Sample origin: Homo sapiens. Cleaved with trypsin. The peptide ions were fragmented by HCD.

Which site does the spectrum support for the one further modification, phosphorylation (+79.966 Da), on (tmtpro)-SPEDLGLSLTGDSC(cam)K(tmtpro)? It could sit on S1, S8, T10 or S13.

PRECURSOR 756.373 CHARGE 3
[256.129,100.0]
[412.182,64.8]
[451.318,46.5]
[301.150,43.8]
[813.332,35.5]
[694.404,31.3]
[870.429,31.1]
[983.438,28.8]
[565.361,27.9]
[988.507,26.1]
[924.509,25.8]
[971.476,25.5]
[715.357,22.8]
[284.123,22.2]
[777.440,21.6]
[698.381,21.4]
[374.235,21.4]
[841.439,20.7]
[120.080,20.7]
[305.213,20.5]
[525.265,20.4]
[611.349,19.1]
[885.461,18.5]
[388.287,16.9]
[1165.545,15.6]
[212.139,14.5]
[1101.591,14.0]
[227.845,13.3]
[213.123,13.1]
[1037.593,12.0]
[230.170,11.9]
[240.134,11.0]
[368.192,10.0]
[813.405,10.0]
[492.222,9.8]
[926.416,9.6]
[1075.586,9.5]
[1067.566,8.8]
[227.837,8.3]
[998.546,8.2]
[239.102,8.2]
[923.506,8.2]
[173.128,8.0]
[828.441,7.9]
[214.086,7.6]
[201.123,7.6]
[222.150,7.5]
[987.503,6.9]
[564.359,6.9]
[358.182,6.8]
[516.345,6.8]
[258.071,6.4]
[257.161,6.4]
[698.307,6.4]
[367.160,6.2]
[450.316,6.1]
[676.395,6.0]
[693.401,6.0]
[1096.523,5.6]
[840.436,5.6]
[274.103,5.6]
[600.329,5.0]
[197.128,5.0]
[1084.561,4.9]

S1 fits b(4)+ at 813.332, b(5)+ at 926.416 and b(6)+ at 983.438; the alternative, S8, fails to. It is S1, and not T10, that fits b(4)+ at 813.332, y(6)+ at 971.476 and b(6)+ at 983.438. Evidence: b(4)+ at 813.332, y(5)+ at 870.429 and b(6)+ at 983.438. Fits S1. Does not fit S13. The modification is on S1: (tmtpro)-S(ph)PEDLGLSLTGDSC(cam)K(tmtpro).

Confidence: near certain
Annotation: internal TGD 274.103, whole tag 305.213, y(1)+ 451.318, b(3)-H3PO4+ 600.329, y(2)+ 611.349, b(3)+ 698.307, y(3)+ 698.381, b(4)-H3PO4+ 715.357, b(4)+ 813.332, y(4)+ 813.405, b(5)-H3PO4+ 828.441, y(5)+ 870.429, b(6)-H3PO4+ 885.461, b(5)+ 926.416, y(6)+ 971.476, b(6)+ 983.438, b(7)-H3PO4+ 998.546, y(7)+ 1084.561, b(7)+ 1096.523, b(8)-H2O+ 1165.545